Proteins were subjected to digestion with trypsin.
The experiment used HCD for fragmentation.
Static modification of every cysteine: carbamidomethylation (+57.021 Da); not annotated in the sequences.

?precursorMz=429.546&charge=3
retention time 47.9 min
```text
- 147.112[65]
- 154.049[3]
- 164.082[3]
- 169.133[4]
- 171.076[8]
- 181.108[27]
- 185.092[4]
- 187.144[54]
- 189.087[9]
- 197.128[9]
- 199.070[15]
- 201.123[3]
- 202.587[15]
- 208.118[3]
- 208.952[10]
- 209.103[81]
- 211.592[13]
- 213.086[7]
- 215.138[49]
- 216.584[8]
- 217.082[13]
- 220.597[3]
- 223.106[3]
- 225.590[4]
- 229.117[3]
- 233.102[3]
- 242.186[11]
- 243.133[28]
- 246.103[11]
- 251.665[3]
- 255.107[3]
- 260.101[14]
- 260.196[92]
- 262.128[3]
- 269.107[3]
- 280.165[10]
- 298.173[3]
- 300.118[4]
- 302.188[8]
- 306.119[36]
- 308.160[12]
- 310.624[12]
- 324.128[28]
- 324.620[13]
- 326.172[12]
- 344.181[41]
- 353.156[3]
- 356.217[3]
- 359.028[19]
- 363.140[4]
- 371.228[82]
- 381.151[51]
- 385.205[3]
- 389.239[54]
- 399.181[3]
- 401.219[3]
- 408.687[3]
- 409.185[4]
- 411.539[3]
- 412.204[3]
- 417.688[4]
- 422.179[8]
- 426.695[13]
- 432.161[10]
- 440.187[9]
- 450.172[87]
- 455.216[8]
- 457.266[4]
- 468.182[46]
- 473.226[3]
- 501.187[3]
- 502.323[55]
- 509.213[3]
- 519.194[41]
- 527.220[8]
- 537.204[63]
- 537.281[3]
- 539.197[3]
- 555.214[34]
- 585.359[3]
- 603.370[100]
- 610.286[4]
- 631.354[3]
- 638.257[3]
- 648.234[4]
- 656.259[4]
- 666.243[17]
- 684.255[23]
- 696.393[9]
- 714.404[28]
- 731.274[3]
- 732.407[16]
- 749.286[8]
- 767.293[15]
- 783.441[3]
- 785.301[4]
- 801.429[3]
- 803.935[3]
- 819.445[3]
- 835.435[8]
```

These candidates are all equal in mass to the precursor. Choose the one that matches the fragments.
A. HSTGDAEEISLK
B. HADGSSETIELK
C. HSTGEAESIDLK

The peptide is HADGSSETIELK (B). Matches among the b and y ions: 2 for A, 16 for B and 2 for C.

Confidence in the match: 0.99
Ion assignments:
m/z 603.370: y5
m/z 260.196: y2
m/z 450.172: b5-H2O
m/z 371.228: y3-H2O
m/z 209.103: b2
m/z 147.112: y1
m/z 537.204: b6-H2O
m/z 502.323: y4
m/z 187.144: int(TI-CO)
m/z 389.239: y3
m/z 381.151: b4
m/z 215.138: int(TI)
m/z 468.182: b5
m/z 344.181: int(ETI)
m/z 306.119: b3-H2O
m/z 555.214: b6
m/z 324.128: b3
m/z 243.133: int(IE)
m/z 714.404: y6-H2O
m/z 181.108: a2
m/z 684.255: b7
m/z 666.243: b7-H2O
m/z 732.407: y6
m/z 199.070: int(SE-H2O)
m/z 767.293: b8-H2O
m/z 217.082: int(SE)
m/z 326.172: int(ETI-H2O)
m/z 242.186: y2-H2O
m/z 189.087: int(SE-CO)
m/z 440.187: a5
m/z 197.128: int(TI-H2O)
m/z 527.220: a6
m/z 302.188: y5++
m/z 363.140: b4-H2O
m/z 225.590: b5-H2O++
m/z 785.301: b8
m/z 656.259: a7
m/z 457.266: int(TIEL)
m/z 473.226: int(ETIE)
m/z 801.429: y7-H2O
m/z 819.445: y7
m/z 251.665: y4++
m/z 356.217: int(IEL)
m/z 585.359: y5-H2O
m/z 353.156: a4
m/z 269.107: b6-H2O++
m/z 401.219: y7-H2O++